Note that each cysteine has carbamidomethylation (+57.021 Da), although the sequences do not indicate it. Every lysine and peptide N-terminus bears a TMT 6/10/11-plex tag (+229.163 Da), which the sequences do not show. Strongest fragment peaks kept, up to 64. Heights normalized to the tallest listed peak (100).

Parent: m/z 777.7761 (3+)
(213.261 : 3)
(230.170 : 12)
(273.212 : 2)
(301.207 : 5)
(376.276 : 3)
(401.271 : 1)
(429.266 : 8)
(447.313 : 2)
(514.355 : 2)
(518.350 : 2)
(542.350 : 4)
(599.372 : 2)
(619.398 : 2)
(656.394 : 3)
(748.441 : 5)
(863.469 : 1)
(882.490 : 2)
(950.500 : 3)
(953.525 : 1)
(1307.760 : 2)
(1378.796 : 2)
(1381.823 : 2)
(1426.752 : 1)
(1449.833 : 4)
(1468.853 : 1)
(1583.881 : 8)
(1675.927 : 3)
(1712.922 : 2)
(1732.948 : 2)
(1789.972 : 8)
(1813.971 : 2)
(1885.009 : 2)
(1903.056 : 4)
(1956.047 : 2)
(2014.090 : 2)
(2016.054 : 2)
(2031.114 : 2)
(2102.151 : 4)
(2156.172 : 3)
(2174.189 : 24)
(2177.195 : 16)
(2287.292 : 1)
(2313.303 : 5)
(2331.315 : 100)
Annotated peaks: 376.276 [y1 +K]; 447.313 [y2 +A]; 518.350 [y3 +A]; 619.398 [y4 +T]; 748.441 [y5 +E]; 863.469 [y6 +D]; 950.500 [y7 +S]; 1307.760 [y8 +K]; 1378.796 [y9 +A]; 1449.833 [y10 +A]; 1675.927 [y12 +PE]; 1732.948 [y13 +G]; 1789.972 [y14 +G]; 1903.056 [y15 +L]; 2031.114 [y16 +Q]; 301.207 [b1 +A]; 429.266 [b2 +Q]; 542.350 [b3 +L]; 599.372 [b4 +G]; 656.394 [b5 +G]; 882.490 [b7 +PE]; 953.525 [b8 +A]; 1381.823 [b10 +AK]; 1468.853 [b11 +S]; 1583.881 [b12 +D]; 1712.922 [b13 +E]; 1813.971 [b14 +T]; 1885.009 [b15 +A]; 1956.047 [b16 +A]; 2014.090 [y16-NH3]; 273.212 [a1]; 401.271 [a2]; 514.355 [a3]; 2331.315 [precursor]; 230.170 [whole tag]
Best hit: AQLGGPEAAKSDETAAK, 0.99
PTMs: only the fixed ones
Molecular formula: C92[13C]12H174N23[15N]3O33
Error: +0.6 ppm
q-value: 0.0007
Species: Homo sapiens

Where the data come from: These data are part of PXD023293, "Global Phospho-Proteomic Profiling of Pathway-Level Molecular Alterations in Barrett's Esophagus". The sample was obtained from Homo sapiens. Experimental condition: material: esophageal biopsy; multiplexed: Barrett's esophagus, paired adjacent normal and non-Barrett's control biopsies. Protein cleavage by trypsin. The spectra were recorded on Q Exactive HF-X. Peaks come from MaxQuant's processed lists, in which most multiply charged fragments are given as 1+.